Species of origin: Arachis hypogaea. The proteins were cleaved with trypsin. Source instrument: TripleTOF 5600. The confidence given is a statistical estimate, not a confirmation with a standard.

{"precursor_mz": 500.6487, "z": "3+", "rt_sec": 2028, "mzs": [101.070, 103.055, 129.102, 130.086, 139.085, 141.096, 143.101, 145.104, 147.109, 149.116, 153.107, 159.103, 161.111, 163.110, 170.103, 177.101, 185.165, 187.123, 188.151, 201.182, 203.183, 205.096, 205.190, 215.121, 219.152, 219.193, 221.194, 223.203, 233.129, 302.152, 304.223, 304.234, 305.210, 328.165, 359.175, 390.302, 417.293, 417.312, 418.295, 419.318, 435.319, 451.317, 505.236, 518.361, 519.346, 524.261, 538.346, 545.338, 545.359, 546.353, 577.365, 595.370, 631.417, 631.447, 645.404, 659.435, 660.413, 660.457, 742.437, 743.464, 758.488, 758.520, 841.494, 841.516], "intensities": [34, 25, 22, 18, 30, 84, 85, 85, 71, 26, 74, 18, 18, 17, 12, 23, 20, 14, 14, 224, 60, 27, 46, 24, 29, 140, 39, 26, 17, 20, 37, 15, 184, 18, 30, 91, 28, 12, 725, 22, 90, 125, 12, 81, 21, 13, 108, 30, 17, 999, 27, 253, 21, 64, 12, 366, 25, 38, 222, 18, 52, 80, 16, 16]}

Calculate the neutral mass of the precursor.
1498.924 Da, calculated as (m/z − 1.00728) × 3.

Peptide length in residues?
8 amino acid residues.

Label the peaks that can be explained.
y1 +K[iTRAQ8plex] 451.317, y2 +S 538.346, y3 +G 595.370, y4 +F 742.437, y5 +V 841.516, b1 +[iTRAQ8plex]-L 418.295, b2 +Q 546.353, b3 +I 659.435, y3-H2O 577.365, a1 390.302, a2 518.361, a3 631.447, int(FG-CO) 177.101, int(FG) 205.096, Q immonium 101.070, whole tag 305.210

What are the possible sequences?
[iTRAQ8plex]-LQIVFGSK[iTRAQ8plex] [0.99]

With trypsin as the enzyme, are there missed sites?
No, none.

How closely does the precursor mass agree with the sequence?
By calculation the m/z is 500.6517, which means an error of -6.0 ppm.

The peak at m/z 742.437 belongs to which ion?
m/z 742.437 = y4; the last 4 residues (FGSK), charge 1+.

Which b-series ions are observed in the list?
b1, b2 and b3.